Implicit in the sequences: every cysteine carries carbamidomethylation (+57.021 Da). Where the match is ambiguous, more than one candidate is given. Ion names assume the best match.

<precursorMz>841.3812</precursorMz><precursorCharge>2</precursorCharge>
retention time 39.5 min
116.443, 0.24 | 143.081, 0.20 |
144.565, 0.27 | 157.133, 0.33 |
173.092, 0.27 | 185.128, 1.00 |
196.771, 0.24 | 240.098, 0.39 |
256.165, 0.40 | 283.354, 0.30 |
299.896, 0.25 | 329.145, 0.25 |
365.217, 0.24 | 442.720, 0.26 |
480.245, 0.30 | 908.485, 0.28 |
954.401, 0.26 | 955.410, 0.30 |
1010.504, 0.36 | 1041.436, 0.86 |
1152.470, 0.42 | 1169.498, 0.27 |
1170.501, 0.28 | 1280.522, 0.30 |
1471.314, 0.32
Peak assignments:
ion	m/z
y(3)	365.22
y(4)	480.25
y(8)	954.40
y(9)	1041.44
y(10)	1169.50
b(2)	185.13
b(3)	256.17
y(10)-NH3	1152.47
y(11)-NH3	1280.52
a(2)	157.13
internal-AA	143.08
internal-AEQ	329.15
y(8) iso1	955.41
y(10) iso1	1170.50
Proposed peptide: LAAEQQSTEEDDFAK
Conf.: 0.99
Molecular formula: C70H108N18O30; Intensity explained: 63%; Bond coverage: 7 of 14; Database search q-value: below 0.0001; Organism: Dicentrarchus labrax; Precursor neutral mass: 1680.748 Da

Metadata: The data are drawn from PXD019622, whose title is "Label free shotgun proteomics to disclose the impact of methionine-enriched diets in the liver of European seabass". The sample is from Dicentrarchus labrax. Liver protein extracted in urea/thiourea/CHAPS, 2-D cleanup, SP3 preparation, Trypsin/LysC digestion; nanoLC on 50 cm C18 EASY-Spray column coupled to Q Exactive, positive DDA top-10 HCD; TOP3 precursor-intensity label-free quantification. Sample details: material: liver; time: 85 days of feeding. Cleaved with trypsin. Acquisition instrument: Q Exactive.